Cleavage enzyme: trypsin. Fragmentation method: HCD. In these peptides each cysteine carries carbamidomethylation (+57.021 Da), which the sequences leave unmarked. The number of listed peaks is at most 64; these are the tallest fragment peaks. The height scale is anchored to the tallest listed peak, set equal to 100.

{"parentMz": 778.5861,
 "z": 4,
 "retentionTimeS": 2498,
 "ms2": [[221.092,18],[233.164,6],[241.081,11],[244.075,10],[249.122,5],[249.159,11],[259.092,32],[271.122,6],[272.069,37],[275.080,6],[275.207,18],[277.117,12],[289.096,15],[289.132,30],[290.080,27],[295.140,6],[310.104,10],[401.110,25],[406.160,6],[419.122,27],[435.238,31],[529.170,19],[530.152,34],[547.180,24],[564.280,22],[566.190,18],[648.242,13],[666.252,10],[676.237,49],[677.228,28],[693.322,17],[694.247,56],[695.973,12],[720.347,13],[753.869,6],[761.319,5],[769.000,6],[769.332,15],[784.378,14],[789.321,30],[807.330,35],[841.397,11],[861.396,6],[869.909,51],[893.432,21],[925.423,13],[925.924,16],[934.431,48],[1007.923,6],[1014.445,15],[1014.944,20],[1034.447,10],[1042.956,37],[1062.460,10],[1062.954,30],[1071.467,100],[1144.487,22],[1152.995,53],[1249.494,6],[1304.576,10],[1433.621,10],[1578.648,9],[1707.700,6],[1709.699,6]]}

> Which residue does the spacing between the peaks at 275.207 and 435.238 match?
It works out to 160.031, which fits cysteine (C) with carbamidomethylation (residue mass 160.031).

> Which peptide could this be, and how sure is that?
* QCEEFIYGGCEGNQNRFESLEECKK, almost certain, 99%

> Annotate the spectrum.
m/z 1071.467: y18++
m/z 694.247: b5
m/z 1152.995: y19++
m/z 869.909: y14++
m/z 676.237: b5-H2O
m/z 934.431: y15++
m/z 272.069: b2-NH3
m/z 1042.956: y17++
m/z 807.330: b6
m/z 530.152: b4-NH3
m/z 259.092: internal-EE
m/z 435.238: y3
m/z 789.321: b6-H2O
m/z 1062.954: y18-NH3++
m/z 289.132: internal-CK
m/z 419.122: internal-CEE
m/z 290.080: internal-CE
m/z 401.110: b3-NH3
m/z 547.180: b4
m/z 1144.487: y19-NH3++
m/z 564.280: y4
m/z 893.432: y7
m/z 1014.944: y16++ 13C
m/z 529.170: b4-H2O
m/z 566.190: internal-CEEF
m/z 221.092: internal-YG
m/z 275.207: y2
m/z 693.322: y5
m/z 925.924: y15-NH3++
m/z 1014.445: y16++
m/z 289.096: b2
m/z 769.332: y19+++ 13C
m/z 784.378: y12++
m/z 720.347: y11++
m/z 925.423: y15-H2O++
m/z 277.117: internal-EF
m/z 841.397: y13++
m/z 241.081: internal-EE-H2O
m/z 1034.447: y17-NH3++
m/z 666.252: a5
m/z 1062.460: y18-H2O++
m/z 861.396: y14-NH3++
m/z 275.080: internal-GGC
m/z 406.160: internal-EEF
m/z 769.000: y19+++
m/z 249.122: internal-EF-CO

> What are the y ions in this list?
y2, y3, y4, y5, y7, y11, y12, y13, y14, y15, y16, y17, y18 and y19.

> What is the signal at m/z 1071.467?
m/z 1071.467, ion y18++, the last 18 residues (GGCEGNQNRFESLEECKK), charge 2+.